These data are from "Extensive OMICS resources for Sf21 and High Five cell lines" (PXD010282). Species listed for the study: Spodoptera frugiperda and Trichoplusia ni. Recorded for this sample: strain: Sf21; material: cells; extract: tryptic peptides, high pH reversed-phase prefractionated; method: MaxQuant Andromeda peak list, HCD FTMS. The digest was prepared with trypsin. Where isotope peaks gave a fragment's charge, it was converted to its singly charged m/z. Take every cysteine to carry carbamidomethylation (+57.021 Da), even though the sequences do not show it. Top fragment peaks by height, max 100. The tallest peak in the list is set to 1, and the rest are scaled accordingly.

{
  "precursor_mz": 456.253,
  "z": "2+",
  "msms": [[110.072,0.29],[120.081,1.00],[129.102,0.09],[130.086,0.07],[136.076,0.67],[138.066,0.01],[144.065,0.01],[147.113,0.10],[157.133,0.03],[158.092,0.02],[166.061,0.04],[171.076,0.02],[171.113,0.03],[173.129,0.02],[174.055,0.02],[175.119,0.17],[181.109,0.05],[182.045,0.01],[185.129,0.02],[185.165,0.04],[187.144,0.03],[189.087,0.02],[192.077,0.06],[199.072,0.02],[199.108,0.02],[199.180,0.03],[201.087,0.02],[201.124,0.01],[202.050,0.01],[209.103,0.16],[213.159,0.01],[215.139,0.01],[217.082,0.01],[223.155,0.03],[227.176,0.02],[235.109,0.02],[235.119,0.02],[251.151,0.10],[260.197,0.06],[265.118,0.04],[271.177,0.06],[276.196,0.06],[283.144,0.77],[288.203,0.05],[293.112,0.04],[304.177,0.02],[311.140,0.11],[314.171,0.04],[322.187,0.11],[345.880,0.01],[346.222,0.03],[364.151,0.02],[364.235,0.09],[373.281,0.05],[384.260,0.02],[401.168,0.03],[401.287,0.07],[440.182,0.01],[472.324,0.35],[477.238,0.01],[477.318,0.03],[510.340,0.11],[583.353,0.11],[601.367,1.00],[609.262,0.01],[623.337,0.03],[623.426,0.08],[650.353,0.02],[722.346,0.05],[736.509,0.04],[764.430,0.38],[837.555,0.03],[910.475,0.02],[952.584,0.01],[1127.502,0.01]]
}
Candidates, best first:
#1 FYEALLR: very strong, 99%
Mods: none; Matched intensity: 69%; Backbone bonds with an ion: 6 of 6; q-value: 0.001
Matched peaks:
- 601.37: y5
- 120.08: immonium F
- 283.14: a2
- 136.08: immonium Y
- 764.43: y6
- 472.32: y4
- 175.12: y1
- 311.14: b2
- 583.35: y5-H2O
- 401.29: y3
- 271.18: y2-NH3
- 288.20: y2
- 314.17: internal EAL
- 293.11: internal YE
- 265.12: internal YE-CO
- 199.18: internal LL-CO
- 157.13: internal AL-CO
- 201.09: internal EA
- 364.15: internal YEA
- 185.13: internal AL
- 384.26: y3-NH3
- 158.09: y1-NH3
- 227.18: internal LL
- 440.18: b3
- 477.24: internal YEAL